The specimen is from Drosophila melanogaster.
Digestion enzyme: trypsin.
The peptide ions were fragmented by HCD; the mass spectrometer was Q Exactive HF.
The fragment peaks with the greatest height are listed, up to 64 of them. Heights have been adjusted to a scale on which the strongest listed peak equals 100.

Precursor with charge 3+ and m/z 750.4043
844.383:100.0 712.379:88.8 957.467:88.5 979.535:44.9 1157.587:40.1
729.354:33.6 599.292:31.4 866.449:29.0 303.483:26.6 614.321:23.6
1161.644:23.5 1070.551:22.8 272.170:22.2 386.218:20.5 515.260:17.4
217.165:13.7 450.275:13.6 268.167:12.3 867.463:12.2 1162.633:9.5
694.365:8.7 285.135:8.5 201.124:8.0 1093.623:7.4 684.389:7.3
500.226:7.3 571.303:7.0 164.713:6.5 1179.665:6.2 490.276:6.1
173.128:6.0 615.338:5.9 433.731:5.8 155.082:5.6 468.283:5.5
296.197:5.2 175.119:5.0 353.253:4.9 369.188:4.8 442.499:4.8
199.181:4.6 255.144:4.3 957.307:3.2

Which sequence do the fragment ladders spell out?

Precursor neutral mass is 2248.191 Da (m/z 750.4043, charge state 3+).

We read the y series from the C-terminus, starting from water plus a proton (19.018):
y1 175.119: +156.101 = R
y2 272.170: +97.051 = P
y3 386.218: +114.048 = N
y4 515.260: +129.042 = E
y5 614.321: +99.061 = V
y6 729.354: +115.033 = D
y7 844.383: +115.029 = D
y8 957.467: +113.084 = L/I
y9 1070.551: +113.084 = L/I
y10 1157.587: +87.036 = S
From the last y ion to the intact peptide (MH+): 1091.61 = a gap, not read here

b series read N-terminus first; origin at a proton (1.007):
b2 285.135: +284.128 = possibly F + H (order not shown)
b4 500.226: +215.091 = possibly N + T, or Q + S (order not shown)
b5 599.292: +99.066 = V
b6 712.379: +113.087 = L/I
b8 866.449: +154.070 = possibly G + P (order not shown)
b9 979.535: +113.086 = L/I
b11 1179.665: +200.130 = possibly L/I + S, or T + V (order not shown)

Across the two ladders, b 979.535 to the complement of y 1157.587: 113.08 = L/I

Putting the steps together: [gap 284.128][gap 215.091]VL[gap 154.070]LLSLLDDVENPR. This is not a full sequence. Read L as L or I.

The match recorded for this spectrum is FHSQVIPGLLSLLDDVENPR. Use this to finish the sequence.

The gap of 284.128 is FH, calculated 284.127.
The gap of 215.091 is SQ, calculated 215.091.
The gap of 154.070 is PG, calculated 154.074.
Peptide mass: 2248.185 Da (calculated).

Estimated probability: 99%
Interpreted peaks: 844.383 y7, 712.379 b6, 957.467 y8, 979.535 b9, 1157.587 y10, 729.354 y6, 599.292 b5, 866.449 b8, 614.321 y5, 1161.644 b11-H2O, 1070.551 y9, 272.170 y2, 386.218 y3, 515.260 y4, 268.167 IPG internal, 1162.633 b11-NH3, 694.365 b6-H2O, 285.135 b2, 201.124 LS internal, 684.389 a6, 500.226 b4, 571.303 a5, 1179.665 b11, 490.276 b9^2+, 173.128 LS-CO internal, 433.731 b8^2+, 155.082 PG internal, 468.283 PGLLS internal, 175.119 y1, 369.188 y3-NH3, 255.144 y2-NH3